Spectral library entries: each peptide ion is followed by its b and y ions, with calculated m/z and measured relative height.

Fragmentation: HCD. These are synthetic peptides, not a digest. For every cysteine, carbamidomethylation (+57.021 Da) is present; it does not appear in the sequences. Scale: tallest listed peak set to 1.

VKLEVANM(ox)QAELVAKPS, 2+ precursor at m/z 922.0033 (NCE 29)
203.103 / 1.000 "y2"
228.171 / 0.242 "b2"
331.198 / 0.471 "y3"
341.255 / 0.129 "b3"
402.235 / 0.326 "y4"
470.297 / 0.252 "b4"
501.303 / 0.105 "y5"
515.273 / 0.043 "b9(2+)"
550.792 / 0.069 "b10(2+)"
614.387 / 0.084 "y6"
615.313 / 0.332 "b11(2+)"
640.403 / 0.150 "b6"
671.855 / 0.281 "b12(2+)"
721.390 / 0.070 "b13(2+)"
743.430 / 0.054 "y7"
754.446 / 0.078 "b7"
756.908 / 0.066 "b14(2+)"
814.467 / 0.035 "y8"
820.956 / 0.056 "b15(2+)"
869.482 / 0.345 "b16(2+)"
872.469 / 0.039 "y16(2+)"
901.481 / 0.075 "b8"
942.525 / 0.043 "y9"
1029.540 / 0.070 "b9"
1100.577 / 0.078 "b10"
1203.604 / 0.101 "y11"
1229.620 / 0.212 "b11"
1274.641 / 0.196 "y12"
1342.703 / 0.275 "b12"
1373.709 / 0.143 "y13"
1441.772 / 0.352 "b13"
1502.752 / 0.066 "y14"
1512.809 / 0.312 "b14"
1615.836 / 0.091 "y15"
1640.904 / 0.029 "b15"

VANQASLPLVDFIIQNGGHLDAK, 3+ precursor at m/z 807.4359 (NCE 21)
147.113 / 0.034 "y1"
171.113 / 0.136 "b2"
218.150 / 0.091 "y2"
285.156 / 0.122 "b3"
333.177 / 0.038 "y3"
413.214 / 0.263 "b4"
484.251 / 0.289 "b5"
571.283 / 0.058 "b6"
684.367 / 0.098 "b7"
697.363 / 0.049 "y7"
714.367 / 0.046 "y13(2+)"
811.406 / 0.042 "y8"
868.970 / 0.647 "y16(2+)"
925.512 / 0.158 "y17(2+)"
969.028 / 1.000 "y18(2+)"
1004.547 / 0.753 "y19(2+)"
1052.548 / 0.053 "y10"
1068.576 / 0.172 "y20(2+)"
1102.079 / 0.045 "b21(2+)"
1108.600 / 0.051 "b11"
1125.598 / 0.056 "y21(2+)"

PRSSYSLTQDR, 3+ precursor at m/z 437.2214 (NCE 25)
171.100 / 0.001 "b3(2+)"
175.119 / 0.077 "y1"
209.606 / 0.016 "y3(2+)"
214.616 / 0.015 "b4(2+)"
254.161 / 0.017 "b2"
260.130 / 0.146 "y4(2+)"
290.146 / 0.083 "y2"
296.148 / 0.031 "b5(2+)"
316.672 / 0.031 "y5(2+)"
339.664 / 0.128 "b6(2+)"
341.193 / 0.008 "b3"
360.188 / 0.010 "y6(2+)"
396.206 / 0.029 "b7(2+)"
418.204 / 0.397 "y3"
428.225 / 0.129 "b4"
441.719 / 0.001 "y7(2+)"
446.730 / 0.053 "b8(2+)"
510.759 / 0.002 "b9(2+)"
519.252 / 1.000 "y4"
568.273 / 0.002 "b10(2+)"
591.289 / 0.200 "b5"
606.802 / 0.007 "y10(2+)"
632.336 / 0.179 "y5"
678.321 / 0.400 "b6"
719.368 / 0.092 "y6"
791.405 / 0.125 "b7"
882.432 / 0.001 "y7"
892.452 / 0.005 "b8"

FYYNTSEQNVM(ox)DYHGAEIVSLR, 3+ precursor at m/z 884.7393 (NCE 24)
175.119 / 0.037 "y1"
311.139 / 1.000 "b2"
375.235 / 0.081 "y3"
474.202 / 0.213 "b3"
474.303 / 0.048 "y4"
491.277 / 0.051 "y9(2+)"
572.809 / 0.111 "y10(2+)"
587.388 / 0.036 "y5"
588.245 / 0.110 "b4"
630.323 / 0.069 "y11(2+)"
689.293 / 0.175 "b5"
703.840 / 0.186 "y12(2+)"
716.430 / 0.040 "y6"
753.375 / 0.111 "y13(2+)"
810.396 / 0.269 "y14(2+)"
844.489 / 0.239 "y8"
874.425 / 0.288 "y15(2+)"
905.368 / 0.028 "b7"
938.947 / 0.282 "y16(2+)"
981.548 / 0.086 "y9"
982.463 / 0.896 "y17(2+)"
1032.986 / 0.479 "y18(2+)"
1090.008 / 0.652 "y19(2+)"
1144.611 / 0.083 "y10"
1171.540 / 0.658 "y20(2+)"
1246.537 / 0.024 "b10"
1253.071 / 0.038 "y21(2+)"
1259.638 / 0.024 "y11"
1406.673 / 0.051 "y12"

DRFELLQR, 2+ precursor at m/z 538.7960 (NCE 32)
175.119 / 0.199 "y1"
272.135 / 0.043 "b2"
303.178 / 0.034 "y2"
387.711 / 0.006 "b6(2+)"
403.232 / 0.006 "y6(2+)"
416.262 / 0.050 "y3"
419.204 / 0.007 "b3"
481.283 / 1.000 "y7(2+)"
529.346 / 0.123 "y4"
548.246 / 0.081 "b4"
658.388 / 0.080 "y5"
661.330 / 0.101 "b5"
774.414 / 0.121 "b6"
805.457 / 0.181 "y6"
902.473 / 0.105 "b7"

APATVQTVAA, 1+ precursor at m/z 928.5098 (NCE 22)
440.250 / 0.142 "b5"
489.267 / 0.118 "y5"
568.309 / 0.188 "b6"
669.357 / 0.211 "b7"
768.425 / 1.000 "b8"
839.462 / 0.473 "b9"

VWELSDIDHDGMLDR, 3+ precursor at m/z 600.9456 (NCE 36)
175.119 / 1.000 "y1"
286.155 / 0.365 "b2"
290.146 / 0.083 "y2"
403.230 / 0.107 "y3"
422.193 / 0.255 "y7(2+)"
536.248 / 0.289 "y9(2+)"
591.292 / 0.875 "y5"
593.761 / 0.073 "y10(2+)"
637.278 / 0.385 "y11(2+)"
693.820 / 0.272 "y12(2+)"
706.319 / 0.626 "y6"
758.341 / 0.234 "y13(2+)"
843.378 / 0.524 "y7"
958.405 / 0.366 "y8"
1071.489 / 0.116 "y9"
1273.548 / 0.252 "y11"

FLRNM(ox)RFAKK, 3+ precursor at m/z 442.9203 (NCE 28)
147.113 / 0.312 "y1"
261.160 / 0.026 "b2"
275.208 / 0.019 "y2"
346.245 / 0.011 "y3"
417.261 / 0.011 "b3"
417.724 / 0.058 "b6(2+)"
491.258 / 0.023 "b7(2+)"
526.777 / 0.111 "b8(2+)"
531.304 / 0.023 "b4"
590.343 / 0.036 "y9(2+)"
590.824 / 1.000 "b9(2+)"

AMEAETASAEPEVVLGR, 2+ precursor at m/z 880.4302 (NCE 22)
175.119 / 0.030 "y1"
203.085 / 0.099 "b2"
232.140 / 0.159 "y2"
332.127 / 0.132 "b3"
345.224 / 0.174 "y3"
403.165 / 0.110 "b4"
444.293 / 0.232 "y4"
532.207 / 0.173 "b5"
543.361 / 0.045 "y5"
614.830 / 0.023 "y12(2+)"
633.255 / 0.228 "b6"
679.352 / 0.029 "y13(2+)"
704.292 / 0.326 "b7"
714.870 / 0.023 "y14(2+)"
769.457 / 1.000 "y7"
779.391 / 0.080 "y15(2+)"
791.324 / 0.189 "b8"
862.361 / 0.233 "b9"
898.499 / 0.738 "y8"
969.536 / 0.526 "y9"
991.404 / 0.352 "b10"
1056.568 / 0.962 "y10"
1127.605 / 0.496 "y11"
1228.653 / 0.474 "y12"
1316.568 / 0.046 "b13"
1357.696 / 0.164 "y13"
1415.636 / 0.055 "b14"
1428.733 / 0.076 "y14"
1528.720 / 0.039 "b15"
1585.741 / 0.024 "b16"

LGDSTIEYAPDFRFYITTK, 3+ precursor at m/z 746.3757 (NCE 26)
147.113 / 0.109 "y1"
171.113 / 0.156 "b2"
248.160 / 0.033 "y2"
286.140 / 0.208 "b3"
373.172 / 0.105 "b4"
474.219 / 0.166 "b5"
538.300 / 0.416 "y8(2+)"
587.304 / 0.059 "b6"
625.356 / 0.128 "y5"
644.340 / 0.234 "y10(2+)"
679.859 / 0.311 "y11(2+)"
716.346 / 0.110 "b7"
761.390 / 0.715 "y12(2+)"
825.912 / 1.000 "y13(2+)"
879.409 / 0.045 "b8"
882.454 / 0.852 "y14(2+)"
932.978 / 0.378 "y15(2+)"
976.494 / 0.274 "y16(2+)"
1034.007 / 0.311 "y17(2+)"
1046.007 / 0.039 "b18(2+)"
1062.518 / 0.497 "y18(2+)"
1287.673 / 0.049 "y10"